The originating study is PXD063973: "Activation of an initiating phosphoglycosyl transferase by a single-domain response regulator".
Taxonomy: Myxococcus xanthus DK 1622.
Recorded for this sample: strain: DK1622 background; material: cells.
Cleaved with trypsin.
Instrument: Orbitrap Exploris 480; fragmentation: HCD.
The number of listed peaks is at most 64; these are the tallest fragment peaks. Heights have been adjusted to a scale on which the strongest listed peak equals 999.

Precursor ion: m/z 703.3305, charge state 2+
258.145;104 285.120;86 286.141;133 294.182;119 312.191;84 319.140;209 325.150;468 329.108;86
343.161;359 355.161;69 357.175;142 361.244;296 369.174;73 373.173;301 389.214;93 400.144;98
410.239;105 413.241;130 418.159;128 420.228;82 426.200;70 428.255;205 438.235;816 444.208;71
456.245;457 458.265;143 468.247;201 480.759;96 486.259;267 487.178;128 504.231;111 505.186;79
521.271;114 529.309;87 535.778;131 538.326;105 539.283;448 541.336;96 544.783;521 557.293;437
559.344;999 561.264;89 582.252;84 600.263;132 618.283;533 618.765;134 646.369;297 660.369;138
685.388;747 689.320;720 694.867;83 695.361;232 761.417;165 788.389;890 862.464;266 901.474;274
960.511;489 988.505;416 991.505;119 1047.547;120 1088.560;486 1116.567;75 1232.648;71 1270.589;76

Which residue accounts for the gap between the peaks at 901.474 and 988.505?
A gap of 87.031 fits serine (S), residue mass 87.032.

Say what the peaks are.
b4-H2O = 329.11, y3 = 389.21, b5-H2O = 400.14, b5 = 418.16, b6-H2O = 487.18, b6 = 505.19, y11-H2O++ = 521.27, y5 = 561.26, b7-H2O = 600.26, b7 = 618.28, y7 = 689.32, b9 = 788.39, y9 = 901.47, y10 = 988.51, y12 = 1116.57

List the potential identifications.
{"SDSGASIVAGGDVDR": "99%"}